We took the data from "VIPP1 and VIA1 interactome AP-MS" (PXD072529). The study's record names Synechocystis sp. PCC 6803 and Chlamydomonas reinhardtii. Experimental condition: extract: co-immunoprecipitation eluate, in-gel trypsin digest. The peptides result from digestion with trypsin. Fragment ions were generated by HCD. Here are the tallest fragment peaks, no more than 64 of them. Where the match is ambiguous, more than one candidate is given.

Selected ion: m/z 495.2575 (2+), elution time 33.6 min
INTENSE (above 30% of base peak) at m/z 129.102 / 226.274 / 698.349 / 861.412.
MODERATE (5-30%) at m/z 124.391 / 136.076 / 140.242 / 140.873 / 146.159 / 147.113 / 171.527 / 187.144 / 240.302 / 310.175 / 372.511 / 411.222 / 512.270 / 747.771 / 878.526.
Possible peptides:
* KYWTTYK: 0.99
Monoisotopic mass: 988.5018 Da; Share of listed intensity explained: 52%; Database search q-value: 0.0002; Protein: Geranylgeranyl diphosphate reductase, chloroplastic (CHLRE_01g050950v5, A8HNE8); Location: 408-414; Measured neutral mass: 988.500 Da
Peak assignments:
| m/z | ion |
|---|---|
| 129.102 | y1-H2O+ |
| 136.076 | imm. Y |
| 147.113 | y1+ |
| 310.175 | y2+ |
| 411.222 | y3+ |
| 512.270 | y4+ |
| 698.349 | y5+ |
| 861.412 | y6+ |